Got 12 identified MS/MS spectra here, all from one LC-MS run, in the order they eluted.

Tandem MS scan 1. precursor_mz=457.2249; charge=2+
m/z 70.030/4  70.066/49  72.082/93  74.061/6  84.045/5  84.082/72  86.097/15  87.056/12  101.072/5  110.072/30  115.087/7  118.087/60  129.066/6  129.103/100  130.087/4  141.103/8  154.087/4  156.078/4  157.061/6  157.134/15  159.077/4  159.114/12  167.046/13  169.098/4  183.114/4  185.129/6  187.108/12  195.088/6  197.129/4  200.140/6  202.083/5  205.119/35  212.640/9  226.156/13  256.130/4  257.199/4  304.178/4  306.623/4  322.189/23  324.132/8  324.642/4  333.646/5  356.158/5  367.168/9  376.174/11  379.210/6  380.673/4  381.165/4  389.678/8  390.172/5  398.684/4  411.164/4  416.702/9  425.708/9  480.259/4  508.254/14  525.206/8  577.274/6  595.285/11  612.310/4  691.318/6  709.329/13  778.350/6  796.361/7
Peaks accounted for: 118.087 y1 +V, 205.119 y2 +S, 185.129 b2 +AL, 322.189 b3 +H, 379.210 b4 +G, 508.254 b5 +E, 595.285 b6 +S, 709.329 b7 +N, 796.361 b8 +S, 398.684 b8^2+, 187.108 y2-H2O, 356.158 y7-H2O^2+, 304.178 b3-H2O, 577.274 b6-H2O, 691.318 b7-H2O, 778.350 b8-H2O, 389.678 b8-H2O^2+, 390.172 b8-NH3^2+, 157.134 a2, 480.259 a5, 195.088 int. HG, 202.083 int. SN, 324.132 int. HGE, 411.164 int. HGES, 72.082 immonium V, 84.045 immonium E-H2O, 86.097 immonium L/I, 87.056 immonium N, 110.072 immonium H
What it could be:
1) ALHGESNSV 0.99
PTMs: none; Theoretical neutral mass: 912.4301 Da; Precursor neutral mass: 912.435 Da

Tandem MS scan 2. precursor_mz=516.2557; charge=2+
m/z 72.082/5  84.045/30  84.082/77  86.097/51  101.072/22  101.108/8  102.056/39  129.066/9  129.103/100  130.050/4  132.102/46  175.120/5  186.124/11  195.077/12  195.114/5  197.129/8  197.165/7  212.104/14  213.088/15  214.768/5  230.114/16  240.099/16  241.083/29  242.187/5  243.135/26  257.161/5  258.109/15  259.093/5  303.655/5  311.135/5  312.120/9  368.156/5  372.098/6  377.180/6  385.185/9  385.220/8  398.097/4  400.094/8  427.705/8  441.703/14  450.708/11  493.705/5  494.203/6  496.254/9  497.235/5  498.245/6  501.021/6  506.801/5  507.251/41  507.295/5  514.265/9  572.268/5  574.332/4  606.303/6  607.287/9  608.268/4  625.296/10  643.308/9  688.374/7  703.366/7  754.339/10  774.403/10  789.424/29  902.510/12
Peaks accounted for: 132.102 y1 +L, 703.366 y6, 774.403 y7 +A, 258.109 b2 +QE, 514.265 b5 +AGK, 450.708 b8^2+ +QEE, 243.135 y2-H2O, 240.099 b2-H2O, 241.083 b2-NH3, 311.135 b3-H2O, 312.120 b3-NH3, 368.156 b4-H2O, 496.254 b5-H2O, 497.235 b5-NH3, 625.296 b6-NH3, 754.339 b7-NH3, 377.180 b7-H2O^2+, 441.703 b8-H2O^2+, 101.072 a1, 230.114 a2, 507.251 precursor-H2O^2+, 129.066 int. AG, 186.124 int. GK, 257.161 int. KQ, 259.093 int. EE, 385.220 int. AGKQ, 84.045 immonium E-H2O, 84.082 immonium K-NH3, 86.097 immonium L/I, 101.108 immonium K, 102.056 immonium E
What it could be:
1) QEAGKQEEL 0.98
PTMs: none; Theoretical neutral mass: 1030.4931 Da; Precursor neutral mass: 1030.497 Da

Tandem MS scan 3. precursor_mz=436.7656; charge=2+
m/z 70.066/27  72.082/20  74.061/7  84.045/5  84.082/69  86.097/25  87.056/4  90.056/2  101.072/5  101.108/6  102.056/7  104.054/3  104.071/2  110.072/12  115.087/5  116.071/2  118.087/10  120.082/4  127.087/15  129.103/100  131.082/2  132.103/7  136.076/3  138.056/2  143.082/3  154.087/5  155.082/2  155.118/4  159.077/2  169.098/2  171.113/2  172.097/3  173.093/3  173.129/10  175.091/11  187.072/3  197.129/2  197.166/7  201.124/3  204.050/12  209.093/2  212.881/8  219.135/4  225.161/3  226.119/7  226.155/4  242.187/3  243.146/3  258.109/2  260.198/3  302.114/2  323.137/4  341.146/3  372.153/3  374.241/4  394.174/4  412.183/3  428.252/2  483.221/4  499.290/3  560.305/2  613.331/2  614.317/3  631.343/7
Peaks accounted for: 132.103 y1 +L, 260.198 y2 +K, 374.241 y3 +N, 560.305 y5 +AD, 631.343 y6 +A, 242.187 b2 +KI, 499.290 b5 +AAD, 613.331 b6 +N, 614.317 y6-NH3, 225.161 b2-NH3, 101.108 a1, 428.252 precursor-NH3^2+, 84.082 immonium K-NH3, 86.097 immonium L/I, 87.056 immonium N
What it could be:
1) KIAADNKL 0.90
PTMs: none; Theoretical neutral mass: 871.5127 Da; Precursor neutral mass: 871.517 Da

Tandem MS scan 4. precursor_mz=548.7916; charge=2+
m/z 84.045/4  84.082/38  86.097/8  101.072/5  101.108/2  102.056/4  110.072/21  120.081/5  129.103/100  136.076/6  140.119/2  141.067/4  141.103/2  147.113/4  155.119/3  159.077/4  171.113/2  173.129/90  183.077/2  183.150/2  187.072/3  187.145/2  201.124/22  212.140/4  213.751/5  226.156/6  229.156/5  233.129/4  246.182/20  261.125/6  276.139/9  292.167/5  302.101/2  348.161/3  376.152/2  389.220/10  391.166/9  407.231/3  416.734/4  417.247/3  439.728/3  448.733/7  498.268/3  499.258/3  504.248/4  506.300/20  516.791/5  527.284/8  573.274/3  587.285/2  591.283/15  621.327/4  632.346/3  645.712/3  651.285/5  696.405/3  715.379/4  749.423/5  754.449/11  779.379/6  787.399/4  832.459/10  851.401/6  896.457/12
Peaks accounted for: 246.182 y2 +KV, 506.300 y4 +PY, 621.327 y5 +D, 749.423 y6 +K, 896.457 y7 +M(ox), 448.733 y7^2+, 498.268 y8^2+ +V, 201.124 b2 +TV, 348.161 b3 +M(ox), 591.283 b5 +KD, 851.401 b7 +PY, 229.156 y2-NH3, 832.459 y7-CH4SO, 416.734 y7-CH4SO^2+, 439.728 y7-H2O^2+, 527.284 b5-CH4SO, 573.274 b5-H2O, 787.399 b7-CH4SO, 173.129 a2, 516.791 precursor-CH4SO^2+, 376.152 int. DPY, 389.220 int. PYK, 391.166 int. M(ox)KD, 504.248 int. KDPY, 84.082 immonium K-NH3, 101.108 immonium K, 136.076 immonium Y
What it could be:
1) TVM(ox)KDPYKV 0.99
PTMs: oxidation on M3; Theoretical neutral mass: 1095.5634 Da; Precursor neutral mass: 1095.569 Da

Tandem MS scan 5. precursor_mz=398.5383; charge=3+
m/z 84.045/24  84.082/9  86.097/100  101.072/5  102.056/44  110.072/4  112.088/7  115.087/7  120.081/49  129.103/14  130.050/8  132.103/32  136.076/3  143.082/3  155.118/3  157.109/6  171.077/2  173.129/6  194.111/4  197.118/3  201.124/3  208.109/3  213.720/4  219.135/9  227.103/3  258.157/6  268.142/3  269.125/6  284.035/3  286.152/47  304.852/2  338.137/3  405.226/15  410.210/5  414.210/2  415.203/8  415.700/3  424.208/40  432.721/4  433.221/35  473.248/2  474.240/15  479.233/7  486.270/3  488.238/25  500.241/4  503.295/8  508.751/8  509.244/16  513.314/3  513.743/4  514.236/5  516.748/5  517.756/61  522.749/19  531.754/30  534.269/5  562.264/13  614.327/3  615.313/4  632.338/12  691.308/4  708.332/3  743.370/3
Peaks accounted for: 132.103 y1 +L, 219.135 y2 +S, 503.295 y4 +RQ, 632.338 y5 +E, 286.152 b2 +RE, 433.221 b3 +F, 562.264 b4 +E, 691.308 b5 +E, 424.208 b6^2+ +R, 488.238 b7^2+ +Q, 531.754 b8^2+ +S, 201.124 y2-H2O, 486.270 y4-NH3, 614.327 y5-H2O, 615.313 y5-NH3, 743.370 y6-H2O, 268.142 b2-H2O, 269.125 b2-NH3, 208.109 b3-H2O^2+, 479.233 b7-H2O^2+, 522.749 b8-H2O^2+, 258.157 a2, 405.226 a3, 534.269 a4, 414.210 int. ERQ, 84.045 immonium E-H2O, 86.097 immonium L/I, 101.072 immonium Q, 102.056 immonium E, 112.088 immonium R-NH3, 120.081 immonium F
What it could be:
1) REFEERQSL 0.99
PTMs: none; Theoretical neutral mass: 1192.5836 Da; Precursor neutral mass: 1192.593 Da

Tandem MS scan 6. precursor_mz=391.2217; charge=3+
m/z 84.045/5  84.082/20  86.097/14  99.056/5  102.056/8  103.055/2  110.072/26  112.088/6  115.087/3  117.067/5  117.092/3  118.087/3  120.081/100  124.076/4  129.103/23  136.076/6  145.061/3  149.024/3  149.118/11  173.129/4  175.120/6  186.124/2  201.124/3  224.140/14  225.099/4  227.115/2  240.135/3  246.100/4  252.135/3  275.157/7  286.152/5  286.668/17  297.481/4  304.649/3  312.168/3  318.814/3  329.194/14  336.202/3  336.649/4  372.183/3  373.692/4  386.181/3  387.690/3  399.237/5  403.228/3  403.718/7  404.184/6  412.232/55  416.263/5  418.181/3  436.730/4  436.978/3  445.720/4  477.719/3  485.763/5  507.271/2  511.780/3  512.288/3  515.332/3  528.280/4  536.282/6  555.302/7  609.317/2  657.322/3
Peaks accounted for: 416.263 y3 +QRL, 515.332 y4 +V, 286.152 b2 +RE, 399.237 b3 +L, 528.280 b4 +E, 657.322 b5 +E, 84.045 immonium E-H2O, 86.097 immonium L/I, 102.056 immonium E, 112.088 immonium R-NH3
What it could be:
1) RELEEVQRL 0.90
PTMs: none; Theoretical neutral mass: 1170.6357 Da; Precursor neutral mass: 1170.643 Da

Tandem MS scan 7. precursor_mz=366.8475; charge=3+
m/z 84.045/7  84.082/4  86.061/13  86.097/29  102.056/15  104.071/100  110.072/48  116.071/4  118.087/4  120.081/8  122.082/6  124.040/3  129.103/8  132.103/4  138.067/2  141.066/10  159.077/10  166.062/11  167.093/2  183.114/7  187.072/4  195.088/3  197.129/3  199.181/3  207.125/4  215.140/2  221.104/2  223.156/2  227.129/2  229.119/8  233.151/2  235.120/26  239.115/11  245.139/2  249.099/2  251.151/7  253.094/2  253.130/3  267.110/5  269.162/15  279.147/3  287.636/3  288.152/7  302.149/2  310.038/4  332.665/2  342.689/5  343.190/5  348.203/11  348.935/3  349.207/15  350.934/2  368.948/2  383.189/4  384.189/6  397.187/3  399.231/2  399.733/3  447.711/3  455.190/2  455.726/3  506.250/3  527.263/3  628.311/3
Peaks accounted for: 118.087 y1 +V, 384.189 y3 +HE, 455.726 y7^2+, 506.250 y8^2+ +T, 455.190 b4, 229.119 y2-H2O, 527.263 int. HEFL, 84.045 immonium E-H2O, 86.097 immonium L/I, 102.056 immonium E, 110.072 immonium H, 120.081 immonium F
What it could be:
1) STHEFLHEV 0.99
PTMs: none; Theoretical neutral mass: 1097.5142 Da; Precursor neutral mass: 1097.521 Da

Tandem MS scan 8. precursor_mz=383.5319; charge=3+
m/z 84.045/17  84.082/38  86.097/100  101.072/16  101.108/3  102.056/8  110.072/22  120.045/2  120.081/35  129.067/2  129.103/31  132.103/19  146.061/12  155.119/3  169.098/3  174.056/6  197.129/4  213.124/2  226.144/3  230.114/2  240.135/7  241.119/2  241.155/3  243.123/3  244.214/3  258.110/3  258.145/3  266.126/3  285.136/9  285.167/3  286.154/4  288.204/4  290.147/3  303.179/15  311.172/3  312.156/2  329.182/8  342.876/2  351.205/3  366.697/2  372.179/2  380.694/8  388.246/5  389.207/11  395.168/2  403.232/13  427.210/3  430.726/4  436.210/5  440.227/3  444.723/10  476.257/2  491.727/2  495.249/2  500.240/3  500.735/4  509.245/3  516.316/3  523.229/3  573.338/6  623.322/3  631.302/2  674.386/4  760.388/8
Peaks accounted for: 132.103 y1 +L, 389.207 y3 +QE, 258.145 b2 +KE, 329.182 b3 +A, 476.257 b4 +F, 623.322 b5 +F, 760.388 b6 +H, 380.694 b6^2+, 444.723 b7^2+ +Q, 509.245 b8^2+ +E, 372.179 y3-NH3, 240.135 b2-H2O, 241.119 b2-NH3, 311.172 b3-H2O, 312.156 b3-NH3, 230.114 b4-NH3^2+, 436.210 b7-NH3^2+, 500.240 b8-H2O^2+, 500.735 b8-NH3^2+, 101.108 a1, 258.110 int. QE, 266.126 int. HQ, 285.136 int. FH, 395.168 int. HQE, 84.045 immonium E-H2O, 84.082 immonium K-NH3, 86.097 immonium L/I, 101.072 immonium Q, 102.056 immonium E, 110.072 immonium H, 120.081 immonium F
What it could be:
1) KEAFFHQEL 0.99
PTMs: none; Theoretical neutral mass: 1147.5662 Da; Precursor neutral mass: 1147.574 Da

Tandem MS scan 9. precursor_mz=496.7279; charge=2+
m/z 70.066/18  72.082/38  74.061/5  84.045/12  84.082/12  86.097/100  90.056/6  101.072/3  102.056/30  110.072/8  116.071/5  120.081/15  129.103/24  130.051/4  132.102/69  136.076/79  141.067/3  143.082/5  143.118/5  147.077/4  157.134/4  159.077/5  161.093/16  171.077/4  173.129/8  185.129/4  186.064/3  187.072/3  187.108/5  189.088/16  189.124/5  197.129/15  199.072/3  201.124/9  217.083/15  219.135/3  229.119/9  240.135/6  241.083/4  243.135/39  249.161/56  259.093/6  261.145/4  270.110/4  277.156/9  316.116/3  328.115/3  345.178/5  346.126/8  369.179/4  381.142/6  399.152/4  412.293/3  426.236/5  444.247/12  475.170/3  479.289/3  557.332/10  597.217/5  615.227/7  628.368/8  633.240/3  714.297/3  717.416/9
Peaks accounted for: 132.102 y1 +L, 261.145 y2 +E, 217.083 b2 +SE, 346.126 b3 +E, 475.170 b4 +E, 633.240 b6 +GT, 243.135 y2-H2O, 199.072 b2-H2O, 328.115 b3-H2O, 615.227 b6-H2O, 714.297 b7-H2O, 189.088 a2, 316.116 int. EEG, 72.082 immonium V, 74.061 immonium T, 84.045 immonium E-H2O, 86.097 immonium L/I, 102.056 immonium E
What it could be:
1) SEEEGTVEL 0.99
PTMs: none; Theoretical neutral mass: 991.4346 Da; Precursor neutral mass: 991.441 Da

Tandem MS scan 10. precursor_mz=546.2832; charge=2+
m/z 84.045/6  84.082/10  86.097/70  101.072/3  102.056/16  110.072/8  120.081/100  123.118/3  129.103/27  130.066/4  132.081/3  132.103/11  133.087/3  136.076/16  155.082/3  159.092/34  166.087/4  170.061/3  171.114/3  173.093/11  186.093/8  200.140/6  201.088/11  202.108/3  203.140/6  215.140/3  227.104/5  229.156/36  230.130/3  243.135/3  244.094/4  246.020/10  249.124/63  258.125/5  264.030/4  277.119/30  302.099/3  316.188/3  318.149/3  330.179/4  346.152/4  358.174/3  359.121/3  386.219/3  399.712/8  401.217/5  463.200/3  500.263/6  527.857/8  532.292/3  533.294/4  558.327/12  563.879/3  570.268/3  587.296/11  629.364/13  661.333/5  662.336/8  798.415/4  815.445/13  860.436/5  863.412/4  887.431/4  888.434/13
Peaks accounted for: 132.103 y1 +L, 229.156 y2 +P, 316.188 y3 +S, 558.327 y5 +KN, 629.364 y6 +A, 815.445 y7 +W, 277.119 b2 +FE, 463.200 b3 +W, 662.336 b5 +AK, 863.412 b7 +NS, 798.415 y7-NH3, 399.712 y7-NH3^2+, 249.124 a2, 200.140 int. AK, 230.130 int. WA-CO, 258.125 int. WA, 330.179 int. KNS, 386.219 int. WAK, 401.217 int. AKNS, 500.263 int. WAKN, 84.045 immonium E-H2O, 84.082 immonium K-NH3, 86.097 immonium L/I, 102.056 immonium E, 120.081 immonium F, 159.092 immonium W
What it could be:
1) FEWAKNSPL 0.99
PTMs: none; Theoretical neutral mass: 1090.5447 Da; Precursor neutral mass: 1090.552 Da

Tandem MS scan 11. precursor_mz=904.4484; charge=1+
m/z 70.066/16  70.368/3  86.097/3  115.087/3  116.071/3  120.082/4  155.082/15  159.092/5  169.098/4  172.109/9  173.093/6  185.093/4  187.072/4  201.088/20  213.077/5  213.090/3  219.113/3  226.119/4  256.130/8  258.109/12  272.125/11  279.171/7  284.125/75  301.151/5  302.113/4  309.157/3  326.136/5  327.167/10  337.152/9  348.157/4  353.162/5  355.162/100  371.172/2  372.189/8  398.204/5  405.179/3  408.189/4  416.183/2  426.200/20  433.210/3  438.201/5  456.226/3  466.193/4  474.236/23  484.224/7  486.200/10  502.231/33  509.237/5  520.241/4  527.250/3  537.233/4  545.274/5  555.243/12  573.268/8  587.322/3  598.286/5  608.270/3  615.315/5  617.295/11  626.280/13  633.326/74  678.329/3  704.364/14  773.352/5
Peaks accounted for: 279.171 y2 +FL, 633.326 y6, 704.364 y7 +A, 201.088 b2 +AE, 272.125 b3 +A, 426.200 b5 +PG, 555.243 b6 +E, 626.280 b7 +A, 773.352 b8 +F, 615.315 y6-H2O, 408.189 b5-H2O, 537.233 b6-H2O, 608.270 b7-H2O, 173.093 a2, 398.204 a5, 527.250 a6, 598.286 a7, 226.119 int. APG, 258.109 int. GEA, 284.125 int. PGE, 348.157 int. EAF, 355.162 int. EAPG, 405.179 int. GEAF, 502.231 int. PGEAF, 70.066 immonium P, 86.097 immonium L/I, 120.082 immonium F
What it could be:
1) AEAPGEAFL 0.99
PTMs: none; Theoretical neutral mass: 903.4338 Da; Precursor neutral mass: 903.441 Da

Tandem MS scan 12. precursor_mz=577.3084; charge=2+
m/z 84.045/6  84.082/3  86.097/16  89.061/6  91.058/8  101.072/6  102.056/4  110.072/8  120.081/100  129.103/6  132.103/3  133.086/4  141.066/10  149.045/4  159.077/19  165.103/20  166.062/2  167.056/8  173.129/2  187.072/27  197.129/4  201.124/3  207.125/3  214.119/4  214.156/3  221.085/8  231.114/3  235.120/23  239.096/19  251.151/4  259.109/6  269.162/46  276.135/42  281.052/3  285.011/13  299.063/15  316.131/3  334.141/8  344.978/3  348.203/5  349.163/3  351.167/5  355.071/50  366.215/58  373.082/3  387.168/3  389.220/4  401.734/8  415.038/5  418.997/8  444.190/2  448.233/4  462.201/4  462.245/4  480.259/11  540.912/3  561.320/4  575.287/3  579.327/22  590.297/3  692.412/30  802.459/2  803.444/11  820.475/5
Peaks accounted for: 132.103 y1 +L, 269.162 y2 +H, 366.215 y3 +P, 480.259 y4 +N, 579.327 y5 +V, 692.412 y6 +I, 820.475 y7 +Q, 187.072 b2 +GE, 334.141 b3 +F, 462.201 b4 +Q, 575.287 b5 +I, 251.151 y2-H2O, 348.203 y3-H2O, 462.245 y4-H2O, 803.444 y7-NH3, 316.131 b3-H2O, 444.190 b4-H2O, 159.077 a2, 207.125 int. PH-CO, 214.119 int. VN, 235.120 int. PH, 276.135 int. FQ, 349.163 int. NPH, 389.220 int. FQI, 448.233 int. VNPH, 84.045 immonium E-H2O, 86.097 immonium L/I, 101.072 immonium Q, 102.056 immonium E, 110.072 immonium H, 120.081 immonium F
What it could be:
1) GEFQIVNPHL 0.99
PTMs: none; Theoretical neutral mass: 1152.5928 Da; Precursor neutral mass: 1152.602 Da

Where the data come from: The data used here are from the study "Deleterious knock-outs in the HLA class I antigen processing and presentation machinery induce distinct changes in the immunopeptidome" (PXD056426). Organism: Homo sapiens. Sample details: strain: HAP1; material: cultured cells; extract: HLA class I immunopeptides (W6/32 immunoprecipitation). No protease digestion was performed before the peptides were measured. The mass spectrometer used was Q Exactive HF, with HCD as the fragmentation method.